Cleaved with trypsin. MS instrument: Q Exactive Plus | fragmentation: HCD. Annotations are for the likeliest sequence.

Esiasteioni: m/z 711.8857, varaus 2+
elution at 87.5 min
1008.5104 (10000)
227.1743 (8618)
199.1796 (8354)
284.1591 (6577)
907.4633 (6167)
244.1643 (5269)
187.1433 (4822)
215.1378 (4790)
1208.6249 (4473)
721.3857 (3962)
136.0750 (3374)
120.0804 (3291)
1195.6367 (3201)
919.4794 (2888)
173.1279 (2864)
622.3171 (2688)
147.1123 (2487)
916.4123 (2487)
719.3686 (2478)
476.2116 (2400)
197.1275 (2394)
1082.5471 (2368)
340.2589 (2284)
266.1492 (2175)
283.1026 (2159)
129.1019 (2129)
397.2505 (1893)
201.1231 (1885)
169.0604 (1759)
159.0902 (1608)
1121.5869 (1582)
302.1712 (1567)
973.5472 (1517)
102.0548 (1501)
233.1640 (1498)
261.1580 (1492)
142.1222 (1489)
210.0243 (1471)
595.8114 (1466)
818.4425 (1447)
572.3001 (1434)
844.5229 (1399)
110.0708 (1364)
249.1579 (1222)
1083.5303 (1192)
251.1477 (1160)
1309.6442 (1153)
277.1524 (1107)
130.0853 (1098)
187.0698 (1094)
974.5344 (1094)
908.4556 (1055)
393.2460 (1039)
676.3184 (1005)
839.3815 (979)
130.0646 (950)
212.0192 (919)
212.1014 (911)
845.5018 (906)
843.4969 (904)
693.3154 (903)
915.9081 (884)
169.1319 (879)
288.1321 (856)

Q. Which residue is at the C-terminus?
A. Residue: lysine (K).

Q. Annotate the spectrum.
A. 147.1123 -> y1 | 393.2460 -> y3 | 622.3171 -> y5 | 721.3857 -> y6 | 907.4633 -> y7 | 1008.5104 -> y8 | 1121.5869 -> y9 | 1208.6249 -> y10 | 215.1378 -> b2 | 302.1712 -> b3 | 129.1019 -> y1-H2O | 130.0853 -> y1-NH3 | 595.8114 -> y10-H2O(2+) | 197.1275 -> b2-H2O | 284.1591 -> b3-H2O | 187.1433 -> a2 | 173.1279 -> SI-CO internal | 201.1231 -> SI internal | 288.1321 -> TW internal | 476.2116 -> VNDF internal | 120.0804 -> imm(F) | 159.0902 -> imm(W)

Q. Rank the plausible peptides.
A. LTSITWVNDFVK
Chance of being right: 0.99
Probably mixed in: IILYTVFGGVDPK, charge 2, m/z 711.41; its peaks: 227.1743 -> b2 | 244.1643 -> y2 | 340.2589 -> b3 | 572.3001 -> y6 | 719.3686 -> y7 | 818.4425 -> y8 | 919.4794 -> y9 | 1082.5471 -> y10 | 1195.6367 -> y11